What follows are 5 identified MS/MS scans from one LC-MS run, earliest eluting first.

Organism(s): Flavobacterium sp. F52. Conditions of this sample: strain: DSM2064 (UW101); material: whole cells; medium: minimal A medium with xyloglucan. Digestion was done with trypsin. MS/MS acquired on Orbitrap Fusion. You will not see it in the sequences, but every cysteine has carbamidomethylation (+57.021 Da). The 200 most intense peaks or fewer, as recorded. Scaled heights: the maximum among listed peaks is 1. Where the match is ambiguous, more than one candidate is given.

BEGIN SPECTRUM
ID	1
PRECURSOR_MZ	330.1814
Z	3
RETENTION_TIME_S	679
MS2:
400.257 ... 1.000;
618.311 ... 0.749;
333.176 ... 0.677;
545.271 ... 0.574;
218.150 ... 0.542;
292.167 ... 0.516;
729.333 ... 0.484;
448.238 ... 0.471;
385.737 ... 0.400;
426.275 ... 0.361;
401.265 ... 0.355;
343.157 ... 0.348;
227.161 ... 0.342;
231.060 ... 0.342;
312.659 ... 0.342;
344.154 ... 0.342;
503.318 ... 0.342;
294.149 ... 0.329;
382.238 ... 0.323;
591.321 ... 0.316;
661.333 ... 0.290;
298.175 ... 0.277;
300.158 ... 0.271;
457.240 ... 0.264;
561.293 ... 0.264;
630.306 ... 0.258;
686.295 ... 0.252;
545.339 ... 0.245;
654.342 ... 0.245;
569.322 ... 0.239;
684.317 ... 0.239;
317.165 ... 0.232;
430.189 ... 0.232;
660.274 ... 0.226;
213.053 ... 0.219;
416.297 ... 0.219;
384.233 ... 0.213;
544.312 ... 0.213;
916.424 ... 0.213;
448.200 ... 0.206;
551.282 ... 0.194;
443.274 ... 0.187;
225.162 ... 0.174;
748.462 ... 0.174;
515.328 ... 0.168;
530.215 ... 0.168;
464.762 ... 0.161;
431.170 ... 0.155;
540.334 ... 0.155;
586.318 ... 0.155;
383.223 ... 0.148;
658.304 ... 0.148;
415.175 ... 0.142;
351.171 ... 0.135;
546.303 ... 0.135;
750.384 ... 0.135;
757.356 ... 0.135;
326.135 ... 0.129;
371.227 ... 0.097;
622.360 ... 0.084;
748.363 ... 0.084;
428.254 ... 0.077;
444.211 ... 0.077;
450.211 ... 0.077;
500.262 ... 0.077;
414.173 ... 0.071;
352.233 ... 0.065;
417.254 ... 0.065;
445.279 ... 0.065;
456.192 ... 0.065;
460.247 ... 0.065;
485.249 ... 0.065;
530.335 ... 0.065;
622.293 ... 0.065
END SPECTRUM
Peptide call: IKEGIDDAK
Confidence: almost certain, 98%
Residues the ladder does not order: I1-E3, A8-K9
Marked peaks:
y2 218.15
b2-17 225.16
internal EGI 300.16
y3 333.18
b3 371.23
a4 400.26
a4 M+1 401.27
b4 428.25
y4-18 430.19
y4-17 431.17
y4 448.20
y5 561.29
y6 618.31
y7-18 729.33

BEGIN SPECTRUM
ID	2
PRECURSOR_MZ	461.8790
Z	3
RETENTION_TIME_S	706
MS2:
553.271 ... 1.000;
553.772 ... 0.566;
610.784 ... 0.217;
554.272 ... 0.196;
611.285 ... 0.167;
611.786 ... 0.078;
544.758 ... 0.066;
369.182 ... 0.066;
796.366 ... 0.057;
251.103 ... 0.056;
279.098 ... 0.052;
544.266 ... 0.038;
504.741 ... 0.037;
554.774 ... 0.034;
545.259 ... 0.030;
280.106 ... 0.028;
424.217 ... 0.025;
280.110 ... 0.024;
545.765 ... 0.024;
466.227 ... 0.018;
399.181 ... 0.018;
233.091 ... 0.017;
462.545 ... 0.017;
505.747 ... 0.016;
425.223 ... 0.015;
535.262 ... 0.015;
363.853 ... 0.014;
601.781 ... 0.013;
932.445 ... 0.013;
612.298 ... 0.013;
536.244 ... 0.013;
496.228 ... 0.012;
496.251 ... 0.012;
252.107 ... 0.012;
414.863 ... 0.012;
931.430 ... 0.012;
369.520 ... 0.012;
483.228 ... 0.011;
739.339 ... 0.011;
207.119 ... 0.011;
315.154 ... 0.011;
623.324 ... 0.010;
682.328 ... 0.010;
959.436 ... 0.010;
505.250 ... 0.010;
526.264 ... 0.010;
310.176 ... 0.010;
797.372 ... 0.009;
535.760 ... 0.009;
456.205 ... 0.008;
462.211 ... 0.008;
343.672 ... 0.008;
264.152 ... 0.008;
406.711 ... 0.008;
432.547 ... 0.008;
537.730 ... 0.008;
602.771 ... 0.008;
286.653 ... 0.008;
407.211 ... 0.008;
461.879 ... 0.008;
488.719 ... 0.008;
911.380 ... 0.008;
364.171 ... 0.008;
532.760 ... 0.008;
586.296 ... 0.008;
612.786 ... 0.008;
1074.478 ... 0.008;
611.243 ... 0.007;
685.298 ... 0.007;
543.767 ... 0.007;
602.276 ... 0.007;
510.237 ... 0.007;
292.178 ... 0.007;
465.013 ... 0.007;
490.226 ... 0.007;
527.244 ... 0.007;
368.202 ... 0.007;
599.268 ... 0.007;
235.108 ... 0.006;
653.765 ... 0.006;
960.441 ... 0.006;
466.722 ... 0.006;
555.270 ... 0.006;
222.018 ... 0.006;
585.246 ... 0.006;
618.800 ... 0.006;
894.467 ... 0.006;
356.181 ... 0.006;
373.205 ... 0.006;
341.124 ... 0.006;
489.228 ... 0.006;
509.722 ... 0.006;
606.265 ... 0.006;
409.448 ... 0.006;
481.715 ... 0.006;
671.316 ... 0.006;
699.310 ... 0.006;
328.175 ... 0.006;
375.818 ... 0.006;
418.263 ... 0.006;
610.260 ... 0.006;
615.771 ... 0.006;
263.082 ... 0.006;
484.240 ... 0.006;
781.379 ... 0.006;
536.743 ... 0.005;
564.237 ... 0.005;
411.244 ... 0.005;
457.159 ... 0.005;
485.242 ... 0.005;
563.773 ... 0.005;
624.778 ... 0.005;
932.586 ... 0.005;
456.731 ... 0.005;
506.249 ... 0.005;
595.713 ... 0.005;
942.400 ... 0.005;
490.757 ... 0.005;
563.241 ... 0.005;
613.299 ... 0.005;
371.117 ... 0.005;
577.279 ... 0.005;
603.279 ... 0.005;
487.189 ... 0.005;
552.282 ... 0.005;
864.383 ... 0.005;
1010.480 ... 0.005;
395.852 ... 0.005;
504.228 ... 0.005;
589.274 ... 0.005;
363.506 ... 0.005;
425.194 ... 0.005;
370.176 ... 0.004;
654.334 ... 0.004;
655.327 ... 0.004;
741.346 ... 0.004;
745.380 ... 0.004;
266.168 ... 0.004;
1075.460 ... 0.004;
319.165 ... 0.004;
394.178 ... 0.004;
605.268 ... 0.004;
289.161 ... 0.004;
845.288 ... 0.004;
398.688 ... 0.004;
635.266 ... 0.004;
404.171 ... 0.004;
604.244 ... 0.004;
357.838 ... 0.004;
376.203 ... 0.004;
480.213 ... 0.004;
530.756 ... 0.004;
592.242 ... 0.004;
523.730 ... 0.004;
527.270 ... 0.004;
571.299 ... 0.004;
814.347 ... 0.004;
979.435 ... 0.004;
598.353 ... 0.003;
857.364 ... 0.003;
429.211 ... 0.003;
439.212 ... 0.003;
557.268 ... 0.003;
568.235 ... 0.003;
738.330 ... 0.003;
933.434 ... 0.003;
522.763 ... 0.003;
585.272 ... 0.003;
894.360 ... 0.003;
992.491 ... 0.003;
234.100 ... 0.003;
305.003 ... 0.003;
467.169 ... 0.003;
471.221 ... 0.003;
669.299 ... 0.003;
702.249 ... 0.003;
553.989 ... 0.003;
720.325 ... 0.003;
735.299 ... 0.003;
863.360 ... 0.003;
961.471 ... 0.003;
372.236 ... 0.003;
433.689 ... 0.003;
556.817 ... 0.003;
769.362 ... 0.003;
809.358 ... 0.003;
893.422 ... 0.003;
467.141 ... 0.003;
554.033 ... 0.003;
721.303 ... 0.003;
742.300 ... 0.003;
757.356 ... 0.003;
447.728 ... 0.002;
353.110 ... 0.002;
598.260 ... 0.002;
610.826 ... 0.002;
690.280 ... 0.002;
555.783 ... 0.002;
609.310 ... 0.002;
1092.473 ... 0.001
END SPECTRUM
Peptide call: YDPNRDAQGGYK
Confidence: highly likely, 90%
Residues the ladder does not order: Y11-K12
Marked peaks:
a2 251.10
a2 M+1 252.11
b2 279.10
y2 310.18
internal PNR 368.20
y10(3+) 369.18
y10(3+) M+1 369.52
y4 424.22
y4 M+1 425.22
y8-17(2+) 439.21
y8(2+) 447.73
precursor-17(3+) 456.21
precursor(3+) 461.88
precursor(3+) M+1 462.21
internal DPNR 483.23
y9-17(2+) 496.23
y9(2+) 504.74
b10(2+) 537.73
y10-18(2+) 544.27
y10-17(2+) 544.76
y10-17(2+) M+1 545.26
y10-17(2+) M+2 545.77
y5 552.28
y10(2+) 553.27
y10(2+) M+1 553.77
y10(2+) M+2 554.27
y10(2+) M+3 554.77
y11-18(2+) 601.78
b11-18(2+) 610.26
y11(2+) 610.78
y11(2+) M+1 611.29
y11(2+) M+2 611.79
y6 623.32
internal PNRDAQ 682.33
y7-18 720.33
y7-17 721.30
y7 738.33
b7-18 814.35
b8-18 942.40

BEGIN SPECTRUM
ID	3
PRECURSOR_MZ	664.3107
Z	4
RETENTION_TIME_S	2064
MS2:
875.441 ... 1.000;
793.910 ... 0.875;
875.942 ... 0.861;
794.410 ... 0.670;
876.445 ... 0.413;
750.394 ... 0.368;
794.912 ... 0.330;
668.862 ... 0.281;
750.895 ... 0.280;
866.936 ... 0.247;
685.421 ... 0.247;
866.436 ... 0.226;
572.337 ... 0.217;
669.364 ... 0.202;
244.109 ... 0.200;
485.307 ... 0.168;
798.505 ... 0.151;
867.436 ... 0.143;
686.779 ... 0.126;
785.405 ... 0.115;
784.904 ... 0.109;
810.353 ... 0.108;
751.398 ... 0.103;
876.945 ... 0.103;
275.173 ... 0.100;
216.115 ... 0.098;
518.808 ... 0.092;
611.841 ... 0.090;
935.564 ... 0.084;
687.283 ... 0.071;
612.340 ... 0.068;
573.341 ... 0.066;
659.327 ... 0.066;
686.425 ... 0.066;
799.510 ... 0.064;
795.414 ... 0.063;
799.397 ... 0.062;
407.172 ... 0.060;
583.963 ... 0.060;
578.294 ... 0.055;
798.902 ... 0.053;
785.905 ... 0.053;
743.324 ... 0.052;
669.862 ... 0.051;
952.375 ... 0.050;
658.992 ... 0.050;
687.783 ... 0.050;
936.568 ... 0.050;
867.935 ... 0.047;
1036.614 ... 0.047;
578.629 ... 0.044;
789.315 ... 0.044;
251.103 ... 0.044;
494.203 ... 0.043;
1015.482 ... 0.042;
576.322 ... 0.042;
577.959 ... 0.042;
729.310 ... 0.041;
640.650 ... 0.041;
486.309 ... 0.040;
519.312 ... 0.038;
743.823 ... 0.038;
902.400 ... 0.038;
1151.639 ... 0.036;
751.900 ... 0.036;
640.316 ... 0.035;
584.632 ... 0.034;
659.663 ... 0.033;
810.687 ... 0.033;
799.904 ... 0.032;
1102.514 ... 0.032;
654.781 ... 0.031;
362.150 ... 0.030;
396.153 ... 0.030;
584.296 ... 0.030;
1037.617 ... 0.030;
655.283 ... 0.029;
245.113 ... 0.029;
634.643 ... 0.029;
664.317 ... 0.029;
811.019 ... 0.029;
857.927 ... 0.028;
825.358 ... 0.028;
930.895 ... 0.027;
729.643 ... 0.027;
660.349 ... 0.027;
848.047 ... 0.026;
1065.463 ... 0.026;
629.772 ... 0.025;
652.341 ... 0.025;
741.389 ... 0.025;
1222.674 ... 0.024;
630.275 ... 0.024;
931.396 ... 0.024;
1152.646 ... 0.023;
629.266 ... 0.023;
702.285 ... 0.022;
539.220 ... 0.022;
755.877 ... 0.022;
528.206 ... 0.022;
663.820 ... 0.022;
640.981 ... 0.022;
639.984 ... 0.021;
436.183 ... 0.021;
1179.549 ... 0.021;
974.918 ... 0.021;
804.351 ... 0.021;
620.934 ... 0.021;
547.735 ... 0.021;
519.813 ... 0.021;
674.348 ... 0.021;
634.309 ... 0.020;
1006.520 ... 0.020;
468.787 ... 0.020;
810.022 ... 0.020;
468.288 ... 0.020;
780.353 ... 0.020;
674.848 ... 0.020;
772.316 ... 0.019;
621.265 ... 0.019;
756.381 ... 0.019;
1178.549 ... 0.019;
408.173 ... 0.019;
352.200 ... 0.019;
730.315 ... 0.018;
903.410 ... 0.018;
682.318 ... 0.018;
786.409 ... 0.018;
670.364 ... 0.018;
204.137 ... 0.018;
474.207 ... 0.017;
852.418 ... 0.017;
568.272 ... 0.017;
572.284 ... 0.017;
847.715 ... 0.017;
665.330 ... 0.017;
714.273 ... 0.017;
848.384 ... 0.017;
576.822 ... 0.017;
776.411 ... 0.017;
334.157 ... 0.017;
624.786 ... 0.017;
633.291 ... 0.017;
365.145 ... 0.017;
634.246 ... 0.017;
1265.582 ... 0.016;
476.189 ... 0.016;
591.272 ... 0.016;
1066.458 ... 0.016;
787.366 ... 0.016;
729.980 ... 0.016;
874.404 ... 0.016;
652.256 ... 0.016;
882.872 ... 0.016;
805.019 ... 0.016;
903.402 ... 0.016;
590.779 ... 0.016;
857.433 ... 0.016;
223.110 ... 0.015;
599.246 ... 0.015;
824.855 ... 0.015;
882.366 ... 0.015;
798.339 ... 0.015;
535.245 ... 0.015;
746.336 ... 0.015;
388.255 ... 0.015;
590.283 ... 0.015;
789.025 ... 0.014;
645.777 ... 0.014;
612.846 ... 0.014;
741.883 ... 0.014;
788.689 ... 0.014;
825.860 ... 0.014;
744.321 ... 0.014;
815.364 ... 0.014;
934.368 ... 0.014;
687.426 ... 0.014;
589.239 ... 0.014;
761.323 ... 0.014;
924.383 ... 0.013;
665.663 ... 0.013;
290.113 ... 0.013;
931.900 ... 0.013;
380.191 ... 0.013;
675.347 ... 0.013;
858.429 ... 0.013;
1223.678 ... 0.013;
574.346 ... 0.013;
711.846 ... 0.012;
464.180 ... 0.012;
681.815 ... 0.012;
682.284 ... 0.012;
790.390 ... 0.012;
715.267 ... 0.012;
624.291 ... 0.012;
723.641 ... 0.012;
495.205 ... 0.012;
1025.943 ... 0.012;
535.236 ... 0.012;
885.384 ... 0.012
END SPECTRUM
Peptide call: LILEHTSPDYIDYFHQM(+15.99)SASDR
Confidence: highly likely, 90%
Residues the ladder does not order: H5-S7, H15-Q16, S18-R22
Marked peaks:
y8(2+) 474.21
y5 535.25
y9-17(2+) 539.22
y9(2+) 547.74
y15(3+) 620.93
y15(3+) M+1 621.27
y10(2+) 629.27
y10(2+) M+1 629.77
y10(2+) M+2 630.28
y11-64(2+) 654.78
y11-64(2+) M+1 655.28
y6 682.28
y11(2+) 686.78
y11(2+) M+1 687.28
y11(2+) M+2 687.78
y18(3+) 729.31
y18(3+) M+1 729.64
y18(3+) M+2 729.98
y18(3+) M+3 730.32
y12(2+) 743.32
y12(2+) M+1 743.82
y12(2+) M+2 744.32
y7-64 746.34
y19(3+) 772.32
y20(3+) 810.02
y13(2+) 824.86
y13(2+) M+1 825.36
y13(2+) M+2 825.86
y21(3+) 847.72
y21(3+) M+1 848.05
y21(3+) M+2 848.38
y14(2+) 882.37
y14(2+) M+1 882.87
y15(2+) 930.90
y15(2+) M+1 931.40
y15(2+) M+2 931.90
b9 1006.52
Further peaks fit a co-eluting peptide: GWYSYNADTHIISPIAGK (3+), giving b2 244.11, y3 275.17, y4 388.26, b3 407.17, y5 485.31, b4 494.20, y6 572.34, y7 685.42, y8 798.51, y9 935.56, y10 1036.61, y11 1151.64, y12 1222.67

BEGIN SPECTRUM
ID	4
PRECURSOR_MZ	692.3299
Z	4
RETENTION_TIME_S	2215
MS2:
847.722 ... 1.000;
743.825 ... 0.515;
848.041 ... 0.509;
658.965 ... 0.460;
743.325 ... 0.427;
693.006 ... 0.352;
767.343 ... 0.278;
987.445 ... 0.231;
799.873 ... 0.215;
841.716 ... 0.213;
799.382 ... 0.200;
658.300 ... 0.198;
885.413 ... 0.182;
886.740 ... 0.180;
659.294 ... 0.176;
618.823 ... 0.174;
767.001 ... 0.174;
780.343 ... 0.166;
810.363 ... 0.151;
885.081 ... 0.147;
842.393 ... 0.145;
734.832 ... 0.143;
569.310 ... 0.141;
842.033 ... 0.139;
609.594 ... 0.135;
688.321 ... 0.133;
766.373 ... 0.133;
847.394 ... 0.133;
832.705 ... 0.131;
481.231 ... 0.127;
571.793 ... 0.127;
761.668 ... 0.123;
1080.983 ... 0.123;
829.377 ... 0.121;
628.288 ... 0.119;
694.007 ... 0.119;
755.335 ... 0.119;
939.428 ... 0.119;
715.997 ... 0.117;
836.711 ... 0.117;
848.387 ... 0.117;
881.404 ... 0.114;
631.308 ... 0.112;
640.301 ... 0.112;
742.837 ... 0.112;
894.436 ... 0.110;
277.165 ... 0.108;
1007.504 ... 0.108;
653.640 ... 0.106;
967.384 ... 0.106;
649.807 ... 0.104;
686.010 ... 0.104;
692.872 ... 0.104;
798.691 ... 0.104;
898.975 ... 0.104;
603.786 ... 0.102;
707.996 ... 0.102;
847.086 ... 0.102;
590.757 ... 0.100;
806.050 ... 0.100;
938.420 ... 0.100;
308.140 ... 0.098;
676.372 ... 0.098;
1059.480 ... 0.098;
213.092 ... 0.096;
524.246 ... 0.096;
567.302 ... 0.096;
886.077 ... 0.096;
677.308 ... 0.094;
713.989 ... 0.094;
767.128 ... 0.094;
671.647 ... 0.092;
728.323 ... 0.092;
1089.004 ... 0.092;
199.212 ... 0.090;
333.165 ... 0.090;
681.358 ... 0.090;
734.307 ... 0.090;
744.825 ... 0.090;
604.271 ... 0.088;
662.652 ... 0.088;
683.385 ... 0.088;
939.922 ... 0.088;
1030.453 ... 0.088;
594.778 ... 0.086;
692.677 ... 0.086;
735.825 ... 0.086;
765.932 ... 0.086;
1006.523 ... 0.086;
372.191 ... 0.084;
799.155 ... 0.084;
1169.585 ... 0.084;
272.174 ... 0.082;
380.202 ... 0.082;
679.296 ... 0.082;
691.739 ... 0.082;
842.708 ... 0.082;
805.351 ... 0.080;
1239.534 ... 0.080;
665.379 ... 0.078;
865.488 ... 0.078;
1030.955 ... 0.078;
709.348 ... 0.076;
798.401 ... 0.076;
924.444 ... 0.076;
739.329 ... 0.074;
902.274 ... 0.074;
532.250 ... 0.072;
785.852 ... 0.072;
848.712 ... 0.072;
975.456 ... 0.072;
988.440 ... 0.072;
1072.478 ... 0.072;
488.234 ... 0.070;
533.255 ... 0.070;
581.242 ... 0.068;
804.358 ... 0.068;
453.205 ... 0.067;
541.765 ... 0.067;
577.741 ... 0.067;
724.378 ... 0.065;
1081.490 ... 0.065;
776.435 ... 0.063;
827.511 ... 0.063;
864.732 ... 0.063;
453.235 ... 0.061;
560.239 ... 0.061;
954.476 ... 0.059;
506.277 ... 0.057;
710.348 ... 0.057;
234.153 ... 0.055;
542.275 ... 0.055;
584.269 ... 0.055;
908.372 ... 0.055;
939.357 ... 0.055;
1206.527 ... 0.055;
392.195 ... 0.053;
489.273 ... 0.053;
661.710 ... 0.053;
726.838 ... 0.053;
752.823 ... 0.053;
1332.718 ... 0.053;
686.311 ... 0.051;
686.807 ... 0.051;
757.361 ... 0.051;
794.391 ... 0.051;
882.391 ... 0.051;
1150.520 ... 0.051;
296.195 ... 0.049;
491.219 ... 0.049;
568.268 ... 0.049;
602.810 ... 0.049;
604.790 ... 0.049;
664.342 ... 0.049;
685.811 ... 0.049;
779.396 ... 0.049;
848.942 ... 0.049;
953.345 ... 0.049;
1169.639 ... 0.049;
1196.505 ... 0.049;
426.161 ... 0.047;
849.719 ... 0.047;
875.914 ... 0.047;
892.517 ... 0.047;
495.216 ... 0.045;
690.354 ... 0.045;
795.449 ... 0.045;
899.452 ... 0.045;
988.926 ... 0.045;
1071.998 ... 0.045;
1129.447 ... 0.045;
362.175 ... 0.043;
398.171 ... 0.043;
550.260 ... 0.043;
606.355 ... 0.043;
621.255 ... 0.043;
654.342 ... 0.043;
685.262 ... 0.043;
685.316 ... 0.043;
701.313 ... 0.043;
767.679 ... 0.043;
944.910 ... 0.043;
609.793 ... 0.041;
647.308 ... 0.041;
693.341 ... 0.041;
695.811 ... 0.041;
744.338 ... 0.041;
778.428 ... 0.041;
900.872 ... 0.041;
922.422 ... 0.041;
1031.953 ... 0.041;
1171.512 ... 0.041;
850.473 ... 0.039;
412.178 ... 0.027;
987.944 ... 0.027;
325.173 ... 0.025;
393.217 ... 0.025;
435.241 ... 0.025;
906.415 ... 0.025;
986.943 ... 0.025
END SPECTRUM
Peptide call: LILEHTSPDYIDYFHQMSASDRK
Confidence: highly likely, 90%
Residues the ladder does not order: L3-H5, H15-Q16, M17-K23
Marked peaks:
y8-17(2+) 453.21
y10-18(2+) 594.78
y10(2+) 603.79
b5 606.36
y16(3+) 658.30
y11(2+) 685.32
y11(2+) M+1 685.81
y11(2+) M+2 686.31
y11(2+) M+3 686.81
b12-18(2+) 690.35
y12-17(2+) 734.31
y12(2+) 742.84
b7-18 776.44
y7 794.39
y13(2+) 799.38
y21(3+) 847.39
y22(3+) 885.08
y22(3+) M+1 885.41
y15(2+) 938.42
y16(2+) 986.94
b9 1006.52
y17(2+) 1030.45
y17(2+) M+1 1030.96
y9 1059.48
y18-18(2+) 1072.00
y18-17(2+) 1072.48
y18(2+) 1080.98
y18(2+) M+1 1081.49
b10 1169.59

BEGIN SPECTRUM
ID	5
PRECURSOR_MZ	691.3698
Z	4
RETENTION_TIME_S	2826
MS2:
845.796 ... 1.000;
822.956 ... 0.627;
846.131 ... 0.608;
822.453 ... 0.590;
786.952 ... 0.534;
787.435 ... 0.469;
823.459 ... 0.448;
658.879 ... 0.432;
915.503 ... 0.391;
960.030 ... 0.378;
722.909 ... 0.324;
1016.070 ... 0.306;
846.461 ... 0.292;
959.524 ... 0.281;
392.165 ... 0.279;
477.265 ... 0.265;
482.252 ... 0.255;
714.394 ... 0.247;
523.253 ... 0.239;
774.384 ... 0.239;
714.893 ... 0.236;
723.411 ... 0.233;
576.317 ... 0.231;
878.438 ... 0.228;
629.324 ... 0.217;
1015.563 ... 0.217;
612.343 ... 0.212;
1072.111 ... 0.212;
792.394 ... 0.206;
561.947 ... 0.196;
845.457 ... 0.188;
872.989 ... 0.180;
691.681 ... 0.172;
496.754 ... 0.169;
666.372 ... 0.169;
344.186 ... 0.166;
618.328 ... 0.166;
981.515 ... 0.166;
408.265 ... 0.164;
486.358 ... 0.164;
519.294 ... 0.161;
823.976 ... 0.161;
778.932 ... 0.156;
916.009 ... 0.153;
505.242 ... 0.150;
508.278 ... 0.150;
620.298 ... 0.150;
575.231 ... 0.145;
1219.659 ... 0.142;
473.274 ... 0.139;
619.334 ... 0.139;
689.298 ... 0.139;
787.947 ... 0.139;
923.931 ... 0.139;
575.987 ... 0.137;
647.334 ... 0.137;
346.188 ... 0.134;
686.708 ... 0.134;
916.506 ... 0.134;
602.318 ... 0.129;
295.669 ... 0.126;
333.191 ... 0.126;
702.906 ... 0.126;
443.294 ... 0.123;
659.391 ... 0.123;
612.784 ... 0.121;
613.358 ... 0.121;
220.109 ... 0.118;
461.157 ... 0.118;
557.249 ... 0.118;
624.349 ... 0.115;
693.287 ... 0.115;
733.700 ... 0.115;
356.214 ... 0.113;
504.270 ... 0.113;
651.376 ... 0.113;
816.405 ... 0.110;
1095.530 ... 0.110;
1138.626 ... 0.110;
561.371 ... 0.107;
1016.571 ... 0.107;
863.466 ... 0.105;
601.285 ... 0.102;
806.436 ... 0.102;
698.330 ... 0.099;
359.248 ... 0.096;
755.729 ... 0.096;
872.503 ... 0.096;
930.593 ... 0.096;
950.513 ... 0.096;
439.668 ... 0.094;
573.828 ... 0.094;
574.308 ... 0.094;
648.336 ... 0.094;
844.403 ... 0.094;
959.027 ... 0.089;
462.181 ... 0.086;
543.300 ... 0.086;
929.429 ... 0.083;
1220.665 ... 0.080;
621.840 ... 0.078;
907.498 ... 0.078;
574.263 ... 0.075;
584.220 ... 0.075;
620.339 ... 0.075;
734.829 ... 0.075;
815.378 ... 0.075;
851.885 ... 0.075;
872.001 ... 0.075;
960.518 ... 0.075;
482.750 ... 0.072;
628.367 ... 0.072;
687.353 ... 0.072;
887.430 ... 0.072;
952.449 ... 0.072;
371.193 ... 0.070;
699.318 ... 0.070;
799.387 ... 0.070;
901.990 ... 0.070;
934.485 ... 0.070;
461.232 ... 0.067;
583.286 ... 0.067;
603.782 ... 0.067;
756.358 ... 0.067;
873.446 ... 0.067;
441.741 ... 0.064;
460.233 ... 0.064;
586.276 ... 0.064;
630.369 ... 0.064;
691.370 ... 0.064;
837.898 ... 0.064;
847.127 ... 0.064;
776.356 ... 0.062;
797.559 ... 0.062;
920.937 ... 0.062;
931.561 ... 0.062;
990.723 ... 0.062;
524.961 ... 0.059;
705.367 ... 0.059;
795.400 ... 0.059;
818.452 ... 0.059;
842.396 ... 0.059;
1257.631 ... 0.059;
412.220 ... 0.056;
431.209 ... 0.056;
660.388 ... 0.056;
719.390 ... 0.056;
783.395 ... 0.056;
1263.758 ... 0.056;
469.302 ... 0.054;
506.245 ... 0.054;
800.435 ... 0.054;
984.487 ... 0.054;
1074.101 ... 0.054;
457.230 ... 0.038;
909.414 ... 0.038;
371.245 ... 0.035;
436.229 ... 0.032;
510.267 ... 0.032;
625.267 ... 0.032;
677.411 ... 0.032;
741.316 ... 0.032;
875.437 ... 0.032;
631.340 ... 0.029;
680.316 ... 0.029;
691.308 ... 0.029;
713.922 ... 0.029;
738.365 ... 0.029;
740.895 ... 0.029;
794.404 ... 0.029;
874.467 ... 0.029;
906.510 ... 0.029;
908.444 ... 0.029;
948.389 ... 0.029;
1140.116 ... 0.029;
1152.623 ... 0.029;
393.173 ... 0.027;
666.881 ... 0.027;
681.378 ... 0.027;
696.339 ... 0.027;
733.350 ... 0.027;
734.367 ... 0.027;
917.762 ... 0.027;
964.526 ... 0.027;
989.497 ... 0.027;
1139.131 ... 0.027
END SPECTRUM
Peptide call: DIPYMLISSVAQQGLTDLKDKLWK
Confidence: almost certain, 99%
Residues the ladder does not order: D1-I2, P3-M5, T16-D17, L18-L22, W23-K24
Marked peaks:
y2 333.19
internal PYM 392.17
y13(3+) 524.96
y9(2+) 573.83
internal PYMLI 618.33
y10(2+) 630.37
y11(2+) 658.88
precursor(4+) 691.37
a6 705.37
y12-17(2+) 714.39
y12-17(2+) M+1 714.89
y12(2+) 722.91
y12(2+) M+1 723.41
b6 733.35
y13(2+) 786.95
y14(2+) 822.45
y14(2+) M+1 822.96
y14(2+) M+2 823.46
y22(3+) 845.46
y15-17(2+) 863.47
y15(2+) 872.00
y15(2+) M+1 872.50
y16-18(2+) 906.51
y16(2+) 915.50
y16(2+) M+1 916.01
y16(2+) M+2 916.51
y7 930.59
y17-17(2+) 950.51
y17(2+) 959.03
y18(2+) 1015.56
y18(2+) M+1 1016.07
y18(2+) M+2 1016.57
y19(2+) 1072.11